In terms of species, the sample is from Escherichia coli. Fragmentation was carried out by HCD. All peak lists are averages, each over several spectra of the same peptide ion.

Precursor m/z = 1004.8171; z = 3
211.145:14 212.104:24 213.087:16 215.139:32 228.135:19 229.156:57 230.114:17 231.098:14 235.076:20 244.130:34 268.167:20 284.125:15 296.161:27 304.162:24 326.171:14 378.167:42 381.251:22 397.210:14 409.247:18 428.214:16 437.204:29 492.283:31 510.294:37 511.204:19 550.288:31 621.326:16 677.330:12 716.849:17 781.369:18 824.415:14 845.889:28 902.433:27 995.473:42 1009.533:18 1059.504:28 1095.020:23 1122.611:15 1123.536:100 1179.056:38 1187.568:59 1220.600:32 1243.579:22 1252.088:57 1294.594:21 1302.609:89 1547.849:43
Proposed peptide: Q[Gln->pyro-Glu]IALTEQGAQWLEENREQVEMIEER
Probability: 99%
Could also be: nothing close
Mods: cyclisation to pyroglutamate on Q1 | Calculated mass: 3011.4295 Da | Protein's organism: Escherichia coli
Labelled peaks: 304.162 (y2) | 677.330 (y5) | 716.849 (y11++) | 781.369 (y12++) | 845.889 (y13++) | 902.433 (y14++) | 995.473 (y15++) | 1059.504 (y16++) | 1095.020 (y17++) | 1123.536 (y18++) | 1187.568 (y19++) | 1252.088 (y20++) | 1302.609 (y21++) | 296.161 (b3) | 409.247 (b4) | 510.294 (b5) | 824.415 (b8) | 1179.056 (y19-NH3++) | 1243.579 (y20-NH3++) | 492.283 (b5-H2O) | 621.326 (b6-H2O) | 268.167 (a3) | 381.251 (a4) | 213.087 (TE-H2O internal) | 215.139 (LT internal) | 228.135 (QV internal) | 231.098 (TE internal)